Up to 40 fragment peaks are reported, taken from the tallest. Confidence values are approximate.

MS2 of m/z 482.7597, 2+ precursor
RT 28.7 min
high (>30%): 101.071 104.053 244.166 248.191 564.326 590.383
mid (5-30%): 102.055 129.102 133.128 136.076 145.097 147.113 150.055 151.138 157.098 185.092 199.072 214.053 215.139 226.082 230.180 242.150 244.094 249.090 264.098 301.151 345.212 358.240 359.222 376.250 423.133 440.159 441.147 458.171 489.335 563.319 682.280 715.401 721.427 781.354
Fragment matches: {"101.071": "immonium Q", "102.055": "a1", "104.053": "immonium M", "133.128": "y1-H2O", "151.138": "y1", "215.139": "internal TL", "226.082": "b2-H2O", "230.180": "y2-H2O", "242.150": "internal LQ", "244.094": "b2", "248.191": "y2", "358.240": "y3-H2O", "359.222": "y3-NH3", "376.250": "y3", "458.171": "b4-H2O", "489.335": "y4", "590.383": "y5", "721.427": "y6"}
Proposed peptide: ENMTLQPK(+4.03) [99%]
Molecular formula: C40H65[2H]4N11O14S; Theoretical neutral mass: 963.4997 Da; Mass error: +5.3 ppm; Observed mass: 963.505 Da; Residues the ladder does not order: E1-N2

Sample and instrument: The biological material was derived from Homo sapiens. SILAC HAP1 lysates (RIPA, 500 mM NaCl, sonication) pooled 1:1:1, acetone precipitated, trypsin digested; diGly antibody or TiO2 enrichment, SCX fractionation, StageTips; nanoLC C18 55 cm, DDA top15 HCD on Orbitrap. Sample details: strain: HAP1; material: cells; dose: 5 µM; time: 4 hours; extract: diGly (ubiquitin remnant) peptide enrichment. Protein digestion was performed with trypsin. Tandem mass spectra were obtained on Q Exactive Plus by means of HCD fragmentation.